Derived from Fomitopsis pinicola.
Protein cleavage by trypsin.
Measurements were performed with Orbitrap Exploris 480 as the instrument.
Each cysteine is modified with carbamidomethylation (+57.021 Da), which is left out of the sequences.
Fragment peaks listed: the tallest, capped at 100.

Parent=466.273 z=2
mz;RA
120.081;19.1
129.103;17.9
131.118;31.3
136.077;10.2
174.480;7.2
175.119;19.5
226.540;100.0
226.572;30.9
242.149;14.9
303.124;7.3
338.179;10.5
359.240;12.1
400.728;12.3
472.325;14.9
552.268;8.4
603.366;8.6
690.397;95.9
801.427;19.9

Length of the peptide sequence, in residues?
Residues: 8.

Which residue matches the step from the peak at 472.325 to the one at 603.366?
The separation is 131.041, consistent with methionine (M) at residue mass 131.040.

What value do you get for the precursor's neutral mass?
The neutral mass is 930.531 Da, from (m/z − 1.00728) × 2.

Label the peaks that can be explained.
175.119 y1+ +R | 359.240 y3+ +LA | 472.325 y4+ +L | 603.366 y5+ +M | 690.397 y6+ +S | 242.149 b2+ +LQ | 801.427 y7-NH3+ | 400.728 y7-H2O++

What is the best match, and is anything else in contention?
LQSMLLAR, 99%

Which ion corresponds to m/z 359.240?
m/z 359.240, ion y3+, the last 3 residues (LAR), charge 1+.